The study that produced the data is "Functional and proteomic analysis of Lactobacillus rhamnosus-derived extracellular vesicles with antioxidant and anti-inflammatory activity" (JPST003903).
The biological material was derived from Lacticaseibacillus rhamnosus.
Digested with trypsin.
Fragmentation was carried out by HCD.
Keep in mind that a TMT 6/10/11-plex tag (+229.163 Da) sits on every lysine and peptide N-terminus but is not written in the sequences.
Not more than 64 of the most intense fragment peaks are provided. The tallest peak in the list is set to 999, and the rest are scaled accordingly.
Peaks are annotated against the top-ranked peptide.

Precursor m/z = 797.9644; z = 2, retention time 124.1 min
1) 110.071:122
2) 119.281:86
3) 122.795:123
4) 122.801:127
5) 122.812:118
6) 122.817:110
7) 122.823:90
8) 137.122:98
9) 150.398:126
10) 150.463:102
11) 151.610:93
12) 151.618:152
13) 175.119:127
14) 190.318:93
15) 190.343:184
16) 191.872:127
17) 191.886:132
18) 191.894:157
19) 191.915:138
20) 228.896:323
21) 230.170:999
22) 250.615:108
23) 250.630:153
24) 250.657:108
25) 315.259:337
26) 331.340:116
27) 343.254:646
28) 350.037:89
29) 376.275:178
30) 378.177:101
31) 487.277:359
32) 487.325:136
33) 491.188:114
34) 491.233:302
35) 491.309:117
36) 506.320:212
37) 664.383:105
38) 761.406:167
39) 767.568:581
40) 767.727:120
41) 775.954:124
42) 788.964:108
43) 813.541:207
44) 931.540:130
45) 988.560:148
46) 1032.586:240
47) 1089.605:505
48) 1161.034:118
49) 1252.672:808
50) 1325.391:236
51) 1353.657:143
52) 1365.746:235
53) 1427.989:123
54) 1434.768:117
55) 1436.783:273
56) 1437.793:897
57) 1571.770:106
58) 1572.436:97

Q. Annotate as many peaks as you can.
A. [(230.17, "tag ion"), (1252.67, "y12"), (343.25, "b1"), (1089.61, "y11"), (315.26, "a1"), (1032.59, "y10"), (506.32, "b2"), (988.56, "b8"), (931.54, "b7"), (175.12, "y1"), (788.96, "p-H2O++"), (664.38, "y6"), (378.18, "y3-NH3")]

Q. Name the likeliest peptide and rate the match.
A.
#1 IYGPTGIGVLYGR (almost certain, 99%)

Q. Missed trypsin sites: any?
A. None.